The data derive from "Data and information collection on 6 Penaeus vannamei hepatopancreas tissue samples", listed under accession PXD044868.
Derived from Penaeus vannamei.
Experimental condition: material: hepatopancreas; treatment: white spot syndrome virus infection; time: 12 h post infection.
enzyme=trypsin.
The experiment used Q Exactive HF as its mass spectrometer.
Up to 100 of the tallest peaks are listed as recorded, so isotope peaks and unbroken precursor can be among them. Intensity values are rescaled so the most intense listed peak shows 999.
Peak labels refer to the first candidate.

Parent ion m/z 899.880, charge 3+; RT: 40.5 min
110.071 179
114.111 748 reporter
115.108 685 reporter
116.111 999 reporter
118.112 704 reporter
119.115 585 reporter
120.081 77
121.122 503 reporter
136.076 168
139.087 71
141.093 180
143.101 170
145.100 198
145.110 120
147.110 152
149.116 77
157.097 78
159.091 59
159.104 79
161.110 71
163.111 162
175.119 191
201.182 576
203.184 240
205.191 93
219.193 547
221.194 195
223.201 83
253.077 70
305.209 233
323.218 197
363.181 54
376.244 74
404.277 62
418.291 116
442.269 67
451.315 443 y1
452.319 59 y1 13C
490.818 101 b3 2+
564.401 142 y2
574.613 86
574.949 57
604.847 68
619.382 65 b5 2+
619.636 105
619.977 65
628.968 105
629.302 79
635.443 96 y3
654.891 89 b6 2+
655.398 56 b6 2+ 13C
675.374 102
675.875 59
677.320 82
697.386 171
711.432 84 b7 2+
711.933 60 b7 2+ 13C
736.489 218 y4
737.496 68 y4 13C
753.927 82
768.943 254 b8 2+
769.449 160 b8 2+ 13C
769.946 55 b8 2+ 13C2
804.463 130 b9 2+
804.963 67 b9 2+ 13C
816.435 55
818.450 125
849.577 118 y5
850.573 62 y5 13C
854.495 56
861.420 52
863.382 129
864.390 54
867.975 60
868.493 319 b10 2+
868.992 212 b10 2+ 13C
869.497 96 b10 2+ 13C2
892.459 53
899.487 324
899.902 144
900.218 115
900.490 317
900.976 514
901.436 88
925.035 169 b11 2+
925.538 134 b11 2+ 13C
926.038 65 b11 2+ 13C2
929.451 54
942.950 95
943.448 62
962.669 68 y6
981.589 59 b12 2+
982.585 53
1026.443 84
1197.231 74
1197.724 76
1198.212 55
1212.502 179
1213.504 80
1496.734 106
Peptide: (+304.21)-KK(+304.21)DQEALDAQLITAIK(+304.21) (moderate, 75%); else K(+304.21)K(+304.21)DQEALDAQLITAIK(+304.21) (very weak, 20%)
Too few site-determining ions to place the modification firmly.